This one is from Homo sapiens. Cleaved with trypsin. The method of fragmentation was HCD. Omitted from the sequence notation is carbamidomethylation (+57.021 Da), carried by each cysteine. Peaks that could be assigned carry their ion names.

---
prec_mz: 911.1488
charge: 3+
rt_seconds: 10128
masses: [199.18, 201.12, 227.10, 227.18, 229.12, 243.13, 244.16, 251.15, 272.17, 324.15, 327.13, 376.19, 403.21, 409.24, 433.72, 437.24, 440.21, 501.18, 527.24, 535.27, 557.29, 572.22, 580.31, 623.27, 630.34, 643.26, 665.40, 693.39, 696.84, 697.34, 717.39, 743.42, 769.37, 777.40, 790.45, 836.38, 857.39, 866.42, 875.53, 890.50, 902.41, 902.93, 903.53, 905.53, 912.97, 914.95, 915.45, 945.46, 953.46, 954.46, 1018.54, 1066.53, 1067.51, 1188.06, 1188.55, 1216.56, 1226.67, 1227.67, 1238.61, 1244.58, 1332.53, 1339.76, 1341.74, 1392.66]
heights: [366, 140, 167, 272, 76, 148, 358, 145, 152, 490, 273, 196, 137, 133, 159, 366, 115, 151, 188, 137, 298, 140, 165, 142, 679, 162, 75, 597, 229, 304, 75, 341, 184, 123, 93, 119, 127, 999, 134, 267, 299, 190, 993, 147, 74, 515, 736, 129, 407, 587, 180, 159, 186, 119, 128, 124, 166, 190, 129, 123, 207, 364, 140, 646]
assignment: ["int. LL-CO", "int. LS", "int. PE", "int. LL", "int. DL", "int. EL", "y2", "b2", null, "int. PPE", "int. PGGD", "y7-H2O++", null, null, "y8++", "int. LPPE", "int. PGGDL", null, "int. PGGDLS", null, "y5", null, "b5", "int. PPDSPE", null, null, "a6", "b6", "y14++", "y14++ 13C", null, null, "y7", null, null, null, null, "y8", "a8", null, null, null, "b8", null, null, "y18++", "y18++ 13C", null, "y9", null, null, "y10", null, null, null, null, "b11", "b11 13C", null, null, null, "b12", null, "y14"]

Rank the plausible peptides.
HLLTDLPLPPELPGGDLSPPDSPEPK - secure

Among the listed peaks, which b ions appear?
b2, b5, b6, b8, b11 and b12.

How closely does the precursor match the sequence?
The calculated m/z equals 911.1445; accordingly, the error equals +4.7 ppm.

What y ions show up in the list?
y2, y5, y7, y8, y9, y10, y14 and y18.

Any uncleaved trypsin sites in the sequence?
No missed cleavages.